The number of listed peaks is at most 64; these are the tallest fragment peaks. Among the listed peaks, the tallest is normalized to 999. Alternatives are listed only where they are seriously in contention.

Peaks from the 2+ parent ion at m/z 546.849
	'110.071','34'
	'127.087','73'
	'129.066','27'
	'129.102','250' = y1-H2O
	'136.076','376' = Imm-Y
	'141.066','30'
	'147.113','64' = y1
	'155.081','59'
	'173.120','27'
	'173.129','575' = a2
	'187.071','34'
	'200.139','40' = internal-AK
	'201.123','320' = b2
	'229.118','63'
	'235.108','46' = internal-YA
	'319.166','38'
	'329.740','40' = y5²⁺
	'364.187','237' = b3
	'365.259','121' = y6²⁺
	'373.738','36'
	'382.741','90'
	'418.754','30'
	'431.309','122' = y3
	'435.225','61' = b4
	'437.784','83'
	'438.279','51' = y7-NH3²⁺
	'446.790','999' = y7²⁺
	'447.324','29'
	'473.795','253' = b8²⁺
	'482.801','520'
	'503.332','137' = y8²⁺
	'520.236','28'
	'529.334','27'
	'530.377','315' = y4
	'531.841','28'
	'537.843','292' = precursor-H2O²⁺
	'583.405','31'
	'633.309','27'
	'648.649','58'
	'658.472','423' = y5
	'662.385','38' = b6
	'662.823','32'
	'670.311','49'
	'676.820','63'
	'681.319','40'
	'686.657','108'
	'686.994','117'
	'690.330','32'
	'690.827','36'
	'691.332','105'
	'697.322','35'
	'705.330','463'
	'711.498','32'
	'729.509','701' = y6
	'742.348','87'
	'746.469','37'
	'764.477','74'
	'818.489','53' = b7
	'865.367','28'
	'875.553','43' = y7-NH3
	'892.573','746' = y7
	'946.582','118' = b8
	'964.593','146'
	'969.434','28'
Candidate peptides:
  SLYAKVRKK, 99%
PTMs: none
Elemental formula: C50H89N15O12
Calculated mass: 1091.6815 Da
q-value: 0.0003
From protein: Tensin-3 (TNS3, Q68CZ2)
Organism: Homo sapiens
Observed mass: 1091.683 Da
Order not fixed by the main ion series: none

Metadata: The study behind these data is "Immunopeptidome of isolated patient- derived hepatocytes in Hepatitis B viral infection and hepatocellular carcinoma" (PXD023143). The sample derives from Homo sapiens. Conditions of this sample: extract: HLA-I bound peptides (immunoprecipitation). A protease was not used on the sample before the peptides were measured. Mass spectrometer Orbitrap Fusion Lumos, fragmentation HCD.